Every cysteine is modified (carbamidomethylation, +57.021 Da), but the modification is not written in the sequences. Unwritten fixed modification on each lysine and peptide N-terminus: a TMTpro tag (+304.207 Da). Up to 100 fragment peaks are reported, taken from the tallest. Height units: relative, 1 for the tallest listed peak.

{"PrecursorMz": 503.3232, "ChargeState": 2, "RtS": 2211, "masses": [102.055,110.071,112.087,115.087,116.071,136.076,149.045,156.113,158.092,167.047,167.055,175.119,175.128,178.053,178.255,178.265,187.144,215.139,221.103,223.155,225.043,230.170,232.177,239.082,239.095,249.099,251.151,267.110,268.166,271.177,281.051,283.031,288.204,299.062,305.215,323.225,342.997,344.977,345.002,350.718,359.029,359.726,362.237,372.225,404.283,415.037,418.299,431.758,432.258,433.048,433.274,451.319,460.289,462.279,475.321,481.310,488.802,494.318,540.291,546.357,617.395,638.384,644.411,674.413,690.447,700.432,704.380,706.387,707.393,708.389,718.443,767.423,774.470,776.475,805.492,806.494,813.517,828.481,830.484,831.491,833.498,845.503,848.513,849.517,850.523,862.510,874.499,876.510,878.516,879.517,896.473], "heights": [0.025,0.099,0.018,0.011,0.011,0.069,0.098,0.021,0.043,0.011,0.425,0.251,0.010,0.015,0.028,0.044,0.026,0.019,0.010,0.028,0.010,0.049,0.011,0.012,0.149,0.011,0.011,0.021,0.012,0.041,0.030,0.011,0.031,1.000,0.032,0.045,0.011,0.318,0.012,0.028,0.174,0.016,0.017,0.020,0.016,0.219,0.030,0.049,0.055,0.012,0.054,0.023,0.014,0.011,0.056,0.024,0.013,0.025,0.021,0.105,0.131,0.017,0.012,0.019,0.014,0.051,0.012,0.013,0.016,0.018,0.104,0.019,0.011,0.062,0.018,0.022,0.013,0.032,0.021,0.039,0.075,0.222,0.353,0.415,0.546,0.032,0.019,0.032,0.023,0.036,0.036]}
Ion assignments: y1 at 175.119 | y2 at 288.204 | y4 at 460.289 | y6 at 644.411 | b1 at 362.237 | b2 at 433.274 | b3 at 546.357 | b4 at 617.395 | b5 at 718.443 | y1-NH3 at 158.092 | y2-NH3 at 271.177 | y3-NH3 at 372.225 | b5-H2O at 700.432 | b6-H2O at 813.517 | a5 at 690.447 | p-H2O 2+ at 494.318 | imm(R-NH3) at 112.087 | intact tag at 305.215
ID: GALATLR (90%)
Share of listed intensity explained: 15%
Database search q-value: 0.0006
Protein's organism: Mus musculus

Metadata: Material from Mus musculus was analysed. Digest: trypsin. Fragmentation: HCD; instrument: Orbitrap Fusion Lumos.